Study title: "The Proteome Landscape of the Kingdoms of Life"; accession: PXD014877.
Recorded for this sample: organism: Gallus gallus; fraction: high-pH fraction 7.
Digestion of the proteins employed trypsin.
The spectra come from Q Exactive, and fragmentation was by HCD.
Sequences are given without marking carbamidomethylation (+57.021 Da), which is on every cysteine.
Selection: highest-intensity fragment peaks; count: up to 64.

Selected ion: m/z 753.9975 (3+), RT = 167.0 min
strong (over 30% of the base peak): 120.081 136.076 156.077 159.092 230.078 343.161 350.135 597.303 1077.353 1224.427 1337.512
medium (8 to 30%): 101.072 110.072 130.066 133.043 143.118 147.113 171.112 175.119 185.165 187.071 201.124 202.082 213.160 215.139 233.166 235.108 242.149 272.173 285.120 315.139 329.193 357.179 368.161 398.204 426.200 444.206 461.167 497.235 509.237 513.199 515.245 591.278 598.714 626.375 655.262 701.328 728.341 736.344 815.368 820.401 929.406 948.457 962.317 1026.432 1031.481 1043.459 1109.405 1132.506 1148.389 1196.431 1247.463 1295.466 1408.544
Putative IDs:
1. NDITAWQECVNNSMAQLEH - 99%
Formula: C93H142N28O34S2 | Monoisotopic mass: 2258.9685 Da | Explained intensity: 35% | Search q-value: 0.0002 | Measured neutral mass: 2258.971 Da | Specificity: one end was not made by the enzyme | Order not shown by the fragments: N1-D2, Q7-V10, A15-Q16
Peak assignments:
- 101.072: imm Q
- 110.072: imm H
- 133.043: imm C(cam)
- 156.077: y1
- 159.092: imm W
- 202.082: a2
- 230.078: b2
- 285.120: y2
- 343.161: b3
- 398.204: y3
- 426.200: b4-H2O
- 444.206: b4
- 497.235: b5-H2O
- 509.237: y4-NH3
- 515.245: b5
- 597.303: y5
- 701.328: b6
- 728.341: y6
- 815.368: y7
- 929.406: y8
- 1026.432: y9-NH3
- 1043.459: y9